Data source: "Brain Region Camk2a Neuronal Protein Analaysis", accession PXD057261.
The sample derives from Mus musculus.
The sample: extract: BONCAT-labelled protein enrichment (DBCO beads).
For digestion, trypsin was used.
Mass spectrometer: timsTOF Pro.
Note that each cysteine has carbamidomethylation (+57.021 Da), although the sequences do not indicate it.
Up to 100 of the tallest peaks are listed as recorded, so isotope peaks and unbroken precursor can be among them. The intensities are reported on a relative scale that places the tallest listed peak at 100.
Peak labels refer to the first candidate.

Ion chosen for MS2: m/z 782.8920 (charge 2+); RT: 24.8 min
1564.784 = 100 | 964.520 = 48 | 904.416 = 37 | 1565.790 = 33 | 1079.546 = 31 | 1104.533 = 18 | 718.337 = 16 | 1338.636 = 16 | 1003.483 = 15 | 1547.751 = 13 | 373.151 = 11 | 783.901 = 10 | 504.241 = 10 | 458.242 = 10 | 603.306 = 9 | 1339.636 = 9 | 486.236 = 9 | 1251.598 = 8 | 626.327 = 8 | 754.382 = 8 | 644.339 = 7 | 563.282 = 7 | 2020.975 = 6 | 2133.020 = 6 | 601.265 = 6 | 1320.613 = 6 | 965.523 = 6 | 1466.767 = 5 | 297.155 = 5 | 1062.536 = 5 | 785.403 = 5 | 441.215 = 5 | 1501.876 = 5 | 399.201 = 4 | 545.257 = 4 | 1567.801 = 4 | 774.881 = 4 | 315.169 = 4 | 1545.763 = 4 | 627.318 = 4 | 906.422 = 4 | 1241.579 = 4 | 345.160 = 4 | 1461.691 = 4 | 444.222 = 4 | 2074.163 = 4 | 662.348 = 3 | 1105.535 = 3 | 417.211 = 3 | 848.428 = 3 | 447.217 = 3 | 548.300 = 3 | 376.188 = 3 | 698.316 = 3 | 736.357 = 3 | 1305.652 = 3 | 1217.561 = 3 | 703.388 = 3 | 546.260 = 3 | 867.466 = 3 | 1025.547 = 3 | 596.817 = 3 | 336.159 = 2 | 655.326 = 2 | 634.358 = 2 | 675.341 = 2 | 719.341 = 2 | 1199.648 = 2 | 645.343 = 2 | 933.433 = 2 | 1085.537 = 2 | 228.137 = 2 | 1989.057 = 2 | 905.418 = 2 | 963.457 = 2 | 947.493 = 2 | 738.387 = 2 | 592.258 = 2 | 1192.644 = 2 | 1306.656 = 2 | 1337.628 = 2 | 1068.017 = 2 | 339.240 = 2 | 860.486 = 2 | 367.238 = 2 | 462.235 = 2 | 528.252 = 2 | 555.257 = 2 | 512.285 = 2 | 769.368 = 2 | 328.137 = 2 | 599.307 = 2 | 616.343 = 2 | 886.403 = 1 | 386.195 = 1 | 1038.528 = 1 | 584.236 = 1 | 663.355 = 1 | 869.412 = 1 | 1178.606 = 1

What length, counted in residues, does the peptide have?
The peptide has 13 residues.

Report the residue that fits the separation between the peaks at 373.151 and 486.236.
The gap is 113.085, which matches leucine or isoleucine (L/I), residue mass 113.084.

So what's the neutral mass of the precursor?
Using (m/z − 1.00728) × 2, the mass is 1563.769 Da.

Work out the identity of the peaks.
| m/z | ion |
|---|---|
| 345.160 | a(3) |
| 373.151 | b(3) |
| 376.188 | internal FID |
| 399.201 | y(3) |
| 458.242 | a(4) |
| 486.236 | b(4) |
| 512.285 | y(4) |
| 584.236 | b(5)-NH3 |
| 596.817 | y(10)²⁺ |
| 601.265 | b(5) |
| 626.327 | y(5) |
| 698.316 | b(6) |
| 703.388 | internal PLQNLH |
| 754.382 | y(6) |
| 867.466 | y(7) |
| 947.493 | y(8)-NH3 |
| 964.520 | y(8) |
| 965.523 | y(8)+i |
| 1062.536 | y(9)-NH3 |
| 1079.546 | y(9) |
| 1192.644 | y(10) |
| 1564.784 | prec |
| 1565.790 | prec+i |

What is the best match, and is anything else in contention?
[-17.0265]-QNFIDPLQNLHDK
Confidence: near certain, 99%
Not ruled out: none
Likely interfering peptide: NISFTVWDVGGQDK/2 at m/z 783.38, with b(2) 228.137, b(3) 315.169, b(4) 462.235, y(5) 504.241, b(5) 563.282, b(6) 662.348, y(7) 718.337, b(7) 848.428, y(8) 904.416, b(8) 963.457, y(9) 1003.483, y(10) 1104.533, y(11) 1251.598, y(12) 1338.636